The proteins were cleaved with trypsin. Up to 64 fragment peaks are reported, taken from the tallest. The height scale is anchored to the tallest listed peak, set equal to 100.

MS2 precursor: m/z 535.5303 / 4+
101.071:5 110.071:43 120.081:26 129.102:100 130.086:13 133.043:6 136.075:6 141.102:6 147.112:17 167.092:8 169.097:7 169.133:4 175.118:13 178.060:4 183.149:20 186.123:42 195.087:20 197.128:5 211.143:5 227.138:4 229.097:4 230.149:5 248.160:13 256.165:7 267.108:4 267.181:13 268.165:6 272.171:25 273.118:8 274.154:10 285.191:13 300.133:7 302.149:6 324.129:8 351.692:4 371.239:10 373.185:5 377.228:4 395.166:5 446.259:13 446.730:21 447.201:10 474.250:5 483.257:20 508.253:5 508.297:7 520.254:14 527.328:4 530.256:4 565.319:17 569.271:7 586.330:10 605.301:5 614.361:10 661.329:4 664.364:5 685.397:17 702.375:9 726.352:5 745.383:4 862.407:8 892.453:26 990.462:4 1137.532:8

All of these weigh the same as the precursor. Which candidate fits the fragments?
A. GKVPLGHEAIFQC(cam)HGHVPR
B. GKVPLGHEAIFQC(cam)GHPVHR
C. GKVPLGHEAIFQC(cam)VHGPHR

Choose A, GKVPLGHEAIFQC(cam)HGHVPR. Matched b and y ion counts: 14 for A, 11 for B and 10 for C.

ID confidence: very high
Fragment annotation: [(101.071, "imm(Q)"), (110.071, "imm(H)"), (120.081, "imm(F)"), (133.043, "imm(C(cam))"), (169.097, "b2-17"), (175.118, "y1"), (186.123, "b2"), (267.181, "b3-18"), (268.165, "b3-17"), (272.171, "y2"), (285.191, "b3"), (324.129, "GHE internal"), (351.692, "y6^2"), (371.239, "y3"), (395.166, "GHEA internal"), (508.297, "y4"), (565.319, "y5"), (569.271, "y9^2"), (605.301, "PLGHEA internal"), (661.329, "y11^2"), (702.375, "y6"), (862.407, "y7"), (990.462, "y8"), (1137.532, "y9")]